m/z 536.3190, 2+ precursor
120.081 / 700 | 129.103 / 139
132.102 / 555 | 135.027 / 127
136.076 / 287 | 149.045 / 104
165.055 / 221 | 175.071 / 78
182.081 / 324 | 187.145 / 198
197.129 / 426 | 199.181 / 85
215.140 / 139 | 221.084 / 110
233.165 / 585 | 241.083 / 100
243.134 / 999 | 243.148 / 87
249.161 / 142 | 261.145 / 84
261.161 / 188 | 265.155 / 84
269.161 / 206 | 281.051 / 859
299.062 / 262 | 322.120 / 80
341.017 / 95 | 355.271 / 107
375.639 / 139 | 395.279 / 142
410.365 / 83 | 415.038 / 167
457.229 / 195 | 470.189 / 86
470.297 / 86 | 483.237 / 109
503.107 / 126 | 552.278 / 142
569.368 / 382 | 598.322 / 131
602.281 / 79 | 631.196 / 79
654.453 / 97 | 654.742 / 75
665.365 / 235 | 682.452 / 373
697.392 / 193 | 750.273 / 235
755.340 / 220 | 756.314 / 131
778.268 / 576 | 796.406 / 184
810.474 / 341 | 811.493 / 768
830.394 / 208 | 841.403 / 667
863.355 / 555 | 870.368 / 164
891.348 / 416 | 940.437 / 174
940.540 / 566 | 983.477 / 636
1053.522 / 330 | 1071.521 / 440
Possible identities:
1) KILDVLEEI: firm
Modifications: none; Molecular formula: C49H86N10O16; Theoretical neutral mass: 1070.6223 Da; Share of listed intensity explained: 25%; Bonds covered: 6 of 8; Protein: NADH dehydrogenase [ubiquinone] 1 alpha subcomplex subunit 5 (NDUFA5, Q16718); Protein positions: 30-38; Residues the ladder does not order: K1-L3
Peak annotations:
y2-H2O	243.13
b7	811.49
b8	940.54
y1	132.10
b5	569.37
b6	682.45
int(DVLE)	457.23
b3	355.27
a6	654.45
b4	470.30
y2	261.15

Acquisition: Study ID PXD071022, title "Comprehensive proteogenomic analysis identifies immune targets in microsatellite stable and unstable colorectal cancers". Organism(s): Homo sapiens. Sample conditions: material: primary tumor tissue (colon); clinical group: colorectal adenocarcinoma; extract: HLA class I peptides (W6/32 immunoprecipitation). The workflow contained no protease digestion step. The peptides were measured on Orbitrap Ascend.